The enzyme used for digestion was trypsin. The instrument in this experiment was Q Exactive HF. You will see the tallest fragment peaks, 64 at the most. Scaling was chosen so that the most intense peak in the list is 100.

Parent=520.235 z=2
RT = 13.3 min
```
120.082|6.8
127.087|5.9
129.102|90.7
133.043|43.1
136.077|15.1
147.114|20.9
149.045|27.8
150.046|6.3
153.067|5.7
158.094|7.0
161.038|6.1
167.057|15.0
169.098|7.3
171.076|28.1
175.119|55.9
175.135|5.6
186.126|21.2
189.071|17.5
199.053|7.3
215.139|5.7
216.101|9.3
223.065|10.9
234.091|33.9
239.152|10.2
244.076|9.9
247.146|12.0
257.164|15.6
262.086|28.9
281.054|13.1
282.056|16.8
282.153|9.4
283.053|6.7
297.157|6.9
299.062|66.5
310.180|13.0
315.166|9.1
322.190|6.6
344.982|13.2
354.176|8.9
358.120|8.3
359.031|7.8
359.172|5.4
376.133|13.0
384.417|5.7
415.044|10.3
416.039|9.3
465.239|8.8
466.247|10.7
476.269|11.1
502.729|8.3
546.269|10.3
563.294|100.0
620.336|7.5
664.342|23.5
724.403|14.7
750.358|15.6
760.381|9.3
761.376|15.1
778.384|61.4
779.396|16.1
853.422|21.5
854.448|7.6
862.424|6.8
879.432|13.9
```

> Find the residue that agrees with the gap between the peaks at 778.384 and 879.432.
Taking the difference yields 101.048, in agreement with threonine (T), residue mass 101.048.

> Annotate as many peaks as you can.
y5 at 563.29 | y7 at 778.38 | y1 at 175.12 | a1 at 133.04 | a2 at 234.09 | b2 at 262.09 | y6 at 664.34 | y8 at 879.43 | b3 at 376.13 | y4 at 466.25 | y5-NH3 at 546.27 | b2-H2O at 244.08 | y5^2 at 282.15 | y7-H2O at 760.38 | b3-H2O at 358.12 | y1-NH3 at 158.09 | immonium F at 120.08 | y2 at 322.19

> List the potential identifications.
C[Carbamidomethyl]TNTPGSFR [almost certain, 99%]

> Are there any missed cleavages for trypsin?
None.

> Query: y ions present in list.
y1, y2, y4, y5, y6, y7 and y8.

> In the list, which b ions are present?
b2 and b3.

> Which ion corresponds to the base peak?
That's y5 at m/z 563.294, in other words the last 5 residues (PGSFR), charge 1+.